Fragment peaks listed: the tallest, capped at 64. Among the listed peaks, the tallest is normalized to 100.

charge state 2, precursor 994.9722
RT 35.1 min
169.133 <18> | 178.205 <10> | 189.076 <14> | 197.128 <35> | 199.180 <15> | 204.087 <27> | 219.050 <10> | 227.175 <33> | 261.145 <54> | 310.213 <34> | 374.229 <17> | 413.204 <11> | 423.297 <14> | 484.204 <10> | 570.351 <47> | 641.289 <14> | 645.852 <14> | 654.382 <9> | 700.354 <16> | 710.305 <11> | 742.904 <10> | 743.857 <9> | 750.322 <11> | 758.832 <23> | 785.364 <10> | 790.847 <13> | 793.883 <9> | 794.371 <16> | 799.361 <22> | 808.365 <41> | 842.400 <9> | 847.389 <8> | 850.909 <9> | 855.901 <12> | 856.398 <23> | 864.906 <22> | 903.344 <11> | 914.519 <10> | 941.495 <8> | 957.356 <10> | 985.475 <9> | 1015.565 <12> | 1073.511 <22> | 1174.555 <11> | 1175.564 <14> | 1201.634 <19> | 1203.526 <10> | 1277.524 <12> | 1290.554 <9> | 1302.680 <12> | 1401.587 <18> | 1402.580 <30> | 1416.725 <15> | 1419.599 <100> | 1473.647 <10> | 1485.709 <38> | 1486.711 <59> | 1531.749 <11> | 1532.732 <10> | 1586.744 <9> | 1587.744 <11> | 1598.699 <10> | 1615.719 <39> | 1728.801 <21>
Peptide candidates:
1. AASNNDNTDATKSEPVILE [0.99]
Modified residues: none
Precursor mass error: -1.8 ppm
Matched intensity: 66%
Bonds covered: 13 of 18
Protein: indole-3-glycerol-phosphate synthase (LOC112288009, A0A2K1K0H2)
Location: 71-89
Taxon: Physcomitrium patens
Observed mass: 1987.930 Da
Residues whose order the peaks leave open: A1-N5, L18-E19
Matched peaks:
169.133 <18> "internal PV-CO" | 178.205 <10> "none" | 189.076 <14> "none" | 197.128 <35> "internal PV" | 199.180 <15> "internal IL-CO" | 204.087 <27> "none" | 219.050 <10> "none" | 227.175 <33> "internal IL" | 261.145 <54> "y2" | 310.213 <34> "internal PVI" | 374.229 <17> "y3" | 413.204 <11> "internal SEPV" | 423.297 <14> "internal PVIL" | 484.204 <10> "none" | 570.351 <47> "y5" | 641.289 <14> "none" | 645.852 <14> "none" | 654.382 <9> "none" | 700.354 <16> "y13-NH3^2" | 710.305 <11> "b14^2" | 742.904 <10> "none" | 743.857 <9> "none" | 750.322 <11> "b15-NH3^2" | 758.832 <23> "b15^2" | 785.364 <10> "none" | 790.847 <13> "none" | 793.883 <9> "none" | 794.371 <16> "none" | 799.361 <22> "b16-H2O^2" | 808.365 <41> "b16^2" | 842.400 <9> "none" | 847.389 <8> "none" | 850.909 <9> "none" | 855.901 <12> "b17-H2O^2" | 856.398 <23> "b17-NH3^2" | 864.906 <22> "b17^2" | 903.344 <11> "b9" | 914.519 <10> "y8" | 941.495 <8> "none" | 957.356 <10> "b10-NH3" | 985.475 <9> "none" | 1015.565 <12> "y9" | 1073.511 <22> "none" | 1174.555 <11> "none" | 1175.564 <14> "none" | 1201.634 <19> "y11" | 1203.526 <10> "b12" | 1277.524 <12> "none" | 1290.554 <9> "b13" | 1302.680 <12> "y12" | 1401.587 <18> "b14-H2O" | 1402.580 <30> "b14-NH3" | 1416.725 <15> "y13" | 1419.599 <100> "b14" | 1473.647 <10> "none" | 1485.709 <38> "none" | 1486.711 <59> "none" | 1531.749 <11> "y14" | 1532.732 <10> "none" | 1586.744 <9> "none" | 1587.744 <11> "none" | 1598.699 <10> "b16-NH3" | 1615.719 <39> "b16" | 1728.801 <21> "b17"

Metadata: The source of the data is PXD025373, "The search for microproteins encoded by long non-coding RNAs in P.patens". The analysed material came from Physcomitrium patens. Sample conditions: material: gametophore; extract: endogenous peptides. Protease digestion: not performed. MS/MS on Q Exactive HF, fragmentation by HCD.